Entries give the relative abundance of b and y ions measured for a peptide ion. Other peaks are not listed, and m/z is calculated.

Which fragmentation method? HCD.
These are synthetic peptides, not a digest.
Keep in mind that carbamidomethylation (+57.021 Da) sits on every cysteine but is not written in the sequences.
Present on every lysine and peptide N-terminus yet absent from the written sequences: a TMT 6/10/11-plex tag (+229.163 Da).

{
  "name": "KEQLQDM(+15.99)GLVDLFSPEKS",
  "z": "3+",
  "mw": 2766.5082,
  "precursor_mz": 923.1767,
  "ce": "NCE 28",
  "peakList": [[463.308, 1, "y2"], [543.340, 1, "b5++"], [600.853, 5, "b6++"], [674.371, 1, "b7++"], [689.403, 7, "y4"], [702.881, 2, "b8++"], [759.424, 6, "b9++"], [776.435, 6, "y5"], [808.958, 6, "b10++"], [866.471, 7, "b11++"], [923.013, 24, "b12++"], [923.504, 100, "y6"], [996.547, 3, "b13++"], [1036.588, 2, "y7"], [1040.063, 2, "b14++"], [1151.615, 3, "y8"], [1250.683, 1, "y9"]]
}

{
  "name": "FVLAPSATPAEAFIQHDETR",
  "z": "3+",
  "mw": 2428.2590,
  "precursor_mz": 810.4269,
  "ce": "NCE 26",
  "peakList": [[175.119, 4, "y1"], [276.167, 18, "y2"], [377.239, 5, "b1"], [393.180, 2, "y6++"], [405.209, 8, "y3"], [449.723, 4, "y7++"], [476.307, 8, "b2"], [520.236, 11, "y4"], [523.257, 10, "y8++"], [558.775, 12, "y9++"], [589.391, 15, "b3"], [623.297, 7, "y10++"], [658.815, 2, "y11++"], [660.428, 74, "b4"], [707.341, 100, "y12++"], [757.865, 14, "y13++"], [785.354, 32, "y6"], [793.384, 3, "y14++"], [844.513, 10, "b6"], [885.426, 11, "y16++"], [898.438, 25, "y7"], [915.550, 26, "b7"], [920.945, 4, "y17++"], [955.522, 4, "b16++"], [977.487, 3, "y18++"], [1013.036, 6, "b17++"], [1016.598, 72, "b8"], [1027.021, 2, "y19++"], [1045.506, 24, "y8"], [1077.557, 12, "b18++"], [1116.543, 18, "y9"], [1128.081, 2, "b19++"], [1184.688, 2, "b10"], [1245.586, 10, "y10"], [1313.730, 3, "b11"], [1316.623, 6, "y11"], [1384.767, 3, "b12"], [1413.676, 38, "y12"], [1514.723, 2, "y13"], [1531.836, 2, "b13"], [1644.920, 1, "b14"]]
}

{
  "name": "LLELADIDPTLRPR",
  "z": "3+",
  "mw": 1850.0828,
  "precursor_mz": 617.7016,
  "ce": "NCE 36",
  "peakList": [[175.119, 2, "y1"], [272.172, 4, "y2"], [343.254, 6, "b1"], [370.232, 100, "y6++"], [427.746, 1, "y7++"], [456.338, 5, "b2"], [484.288, 10, "y8++"], [541.357, 1, "y4"], [585.381, 14, "b3"], [633.862, 1, "y11++"], [642.405, 2, "y5"], [698.465, 9, "b4"], [739.457, 11, "y6"], [754.925, 2, "y13++"], [769.502, 5, "b5"], [838.993, 1, "b13++"], [854.484, 2, "y7"], [884.529, 21, "b6"], [997.613, 2, "b7"], [1112.640, 19, "b8"]]
}

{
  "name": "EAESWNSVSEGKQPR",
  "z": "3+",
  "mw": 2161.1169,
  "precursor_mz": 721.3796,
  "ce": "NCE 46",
  "peakList": [[175.119, 35, "y1"], [272.172, 49, "y2"], [359.213, 94, "b1"], [400.230, 9, "y3"], [407.758, 11, "y5++"], [430.250, 56, "b2"], [472.280, 1, "y6++"], [515.796, 2, "y7++"], [559.292, 100, "b3"], [565.330, 1, "y8++"], [608.846, 1, "y9++"], [646.325, 83, "b4"], [757.488, 1, "y4"], [802.423, 1, "y12++"], [832.404, 15, "b5"], [943.552, 3, "y6"], [946.447, 11, "b6"], [1030.584, 12, "y7"], [1033.479, 5, "b7"], [1129.653, 4, "y8"], [1132.547, 1, "b8"], [1216.685, 4, "y9"], [1330.728, 4, "y10"]]
}

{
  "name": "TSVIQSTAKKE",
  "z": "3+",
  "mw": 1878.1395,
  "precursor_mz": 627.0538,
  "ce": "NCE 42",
  "peakList": [[148.060, 1, "y1"], [331.218, 34, "b1"], [418.250, 68, "b2"], [431.792, 7, "y3++"], [467.310, 9, "y4++"], [505.318, 34, "y2"], [517.318, 100, "b3"], [517.834, 7, "y5++"], [561.350, 16, "y6++"], [625.379, 22, "y7++"], [630.402, 59, "b4"], [681.922, 25, "y8++"], [687.922, 12, "b9++"], [731.456, 9, "y9++"], [758.461, 35, "b5"], [774.972, 21, "y10++"], [845.493, 17, "b6"], [933.613, 14, "y4"], [946.541, 12, "b7"], [1017.578, 9, "b8"], [1034.661, 15, "y5"], [1121.693, 28, "y6"], [1249.752, 17, "y7"], [1362.836, 9, "y8"]]
}

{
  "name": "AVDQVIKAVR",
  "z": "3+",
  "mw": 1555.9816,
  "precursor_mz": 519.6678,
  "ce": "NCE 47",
  "peakList": [[175.119, 78, "y1"], [274.187, 7, "y2"], [301.207, 51, "b1"], [345.224, 12, "y3"], [351.745, 2, "y4++"], [400.276, 27, "b2"], [408.287, 4, "y5++"], [457.821, 3, "y6++"], [515.303, 100, "b3"], [521.850, 17, "y7++"], [579.364, 5, "y8++"], [606.889, 17, "b7++"], [628.898, 7, "y9++"], [643.361, 57, "b4"], [702.482, 7, "y4"], [742.430, 23, "b5"], [815.566, 8, "y5"], [855.514, 8, "b6"], [914.635, 3, "y6"], [1042.693, 2, "y7"], [1157.720, 5, "y8"]]
}

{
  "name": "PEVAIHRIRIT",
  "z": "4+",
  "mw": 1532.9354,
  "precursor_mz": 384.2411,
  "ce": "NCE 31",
  "peakList": [[303.531, 1, "y7+++"], [327.223, 3, "b1"], [329.722, 1, "y5++"], [389.251, 2, "y3"], [398.251, 20, "y6++"], [454.793, 35, "y7++"], [456.266, 71, "b2"], [490.312, 100, "y8++"], [502.335, 3, "y4"], [539.846, 19, "y9++"], [555.334, 13, "b3"], [604.367, 3, "y10++"], [626.371, 3, "b4"]]
}

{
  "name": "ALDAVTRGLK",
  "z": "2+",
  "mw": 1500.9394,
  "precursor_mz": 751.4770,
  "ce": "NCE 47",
  "peakList": [[301.207, 54, "b1"], [376.276, 46, "y1"], [414.291, 19, "b2"], [487.321, 13, "y7++"], [489.360, 6, "y2"], [529.318, 100, "b3"], [546.381, 32, "y3"], [600.355, 42, "b4"], [699.424, 23, "b5"], [702.482, 3, "y4"], [800.472, 8, "b6"], [803.530, 2, "y5"], [973.636, 26, "y7"], [1088.662, 3, "y8"]]
}

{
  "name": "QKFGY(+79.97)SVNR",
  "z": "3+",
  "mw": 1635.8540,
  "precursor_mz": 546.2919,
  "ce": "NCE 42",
  "peakList": [[120.081, 12, "imm(F)"], [175.119, 100, "y1"], [289.162, 27, "y2"], [358.229, 44, "b1"], [388.230, 5, "y3"], [431.781, 16, "b3++"], [460.292, 38, "b4++"], [475.262, 12, "y4"], [581.807, 23, "b5++"], [625.323, 25, "b6++"], [640.323, 10, "y8++"], [674.857, 10, "b7++"], [731.878, 23, "b8++"], [775.313, 16, "y6"], [922.382, 12, "y7"]]
}

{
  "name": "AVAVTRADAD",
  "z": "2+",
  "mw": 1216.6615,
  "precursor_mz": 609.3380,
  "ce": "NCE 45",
  "peakList": [[134.045, 6, "y1"], [205.082, 10, "y2"], [301.207, 45, "b1"], [400.276, 40, "b2"], [414.269, 15, "b6++"], [449.787, 2, "b7++"], [471.313, 100, "b3"], [507.301, 32, "b8++"], [542.819, 1, "b9++"], [547.247, 4, "y5"], [570.381, 50, "b4"], [648.295, 4, "y6"], [671.429, 12, "b5"], [747.363, 3, "y7"], [818.400, 8, "y8"], [917.469, 7, "y9"]]
}

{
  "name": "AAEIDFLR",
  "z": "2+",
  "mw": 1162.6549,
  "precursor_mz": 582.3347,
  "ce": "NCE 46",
  "peakList": [[175.119, 100, "y1"], [288.203, 9, "y2"], [301.207, 33, "b1"], [372.244, 30, "b2"], [435.271, 72, "y3"], [501.287, 87, "b3"], [550.298, 5, "y4"], [614.371, 19, "b4"], [663.382, 11, "y5"], [729.398, 96, "b5"], [792.425, 2, "y6"], [863.462, 5, "y7"], [876.466, 4, "b6"]]
}

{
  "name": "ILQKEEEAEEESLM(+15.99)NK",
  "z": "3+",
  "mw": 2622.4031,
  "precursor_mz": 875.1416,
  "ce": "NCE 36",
  "peakList": [[319.181, 5, "y3++"], [343.254, 73, "b1"], [375.723, 2, "y4++"], [376.276, 59, "y1"], [419.239, 3, "y5++"], [456.338, 36, "b2"], [471.331, 22, "b4++"], [490.319, 70, "y2"], [535.852, 33, "b5++"], [584.397, 26, "b3"], [600.374, 53, "b6++"], [637.354, 19, "y3"], [664.895, 100, "b7++"], [700.414, 52, "b8++"], [750.438, 10, "y4"], [764.935, 81, "b9++"], [829.456, 87, "b10++"], [837.470, 15, "y5"], [893.977, 86, "b11++"], [937.493, 72, "b12++"], [941.655, 4, "b4"], [966.513, 11, "y6"], [994.035, 22, "b13++"], [1020.514, 4, "y13++"], [1067.553, 4, "b14++"], [1070.697, 7, "b5"], [1084.543, 4, "y14++"], [1095.555, 9, "y7"], [1124.575, 6, "b15++"], [1141.085, 7, "y15++"], [1199.740, 7, "b6"], [1295.635, 6, "y9"], [1328.783, 12, "b7"], [1399.820, 9, "b8"], [1424.678, 3, "y10"], [1528.862, 9, "b9"], [1657.905, 5, "b10"], [1786.948, 5, "b11"], [1873.979, 3, "b12"]]
}

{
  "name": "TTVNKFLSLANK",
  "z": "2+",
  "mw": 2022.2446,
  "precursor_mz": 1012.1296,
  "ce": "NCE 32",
  "peakList": [[331.218, 30, "b1"], [376.276, 97, "y1"], [432.266, 37, "b2"], [490.319, 72, "y2"], [531.334, 47, "b3"], [561.356, 92, "y3"], [631.897, 23, "b7++"], [645.377, 29, "b4"], [674.440, 39, "y4"], [689.945, 20, "y8++"], [731.955, 23, "b9++"], [746.966, 28, "y9++"], [761.472, 100, "y5"], [767.474, 31, "b10++"], [796.500, 20, "y10++"], [824.495, 22, "b11++"], [847.024, 63, "y11++"], [874.556, 52, "y6"], [1002.635, 71, "b5"], [1021.624, 63, "y7"], [1149.703, 49, "b6"], [1262.787, 70, "b7"], [1349.819, 38, "b8"], [1378.882, 16, "y8"], [1462.903, 27, "b9"], [1492.925, 32, "y9"], [1533.940, 18, "b10"], [1647.983, 26, "b11"], [1693.041, 13, "y11"]]
}

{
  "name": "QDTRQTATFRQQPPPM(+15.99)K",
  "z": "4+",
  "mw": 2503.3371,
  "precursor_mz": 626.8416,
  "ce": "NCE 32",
  "peakList": [[365.706, 3, "b4++"], [407.738, 5, "y5++"], [473.256, 97, "b2"], [564.299, 5, "b12+++"], [620.364, 5, "y3"], [678.037, 100, "y15+++"], [717.417, 3, "y4"]]
}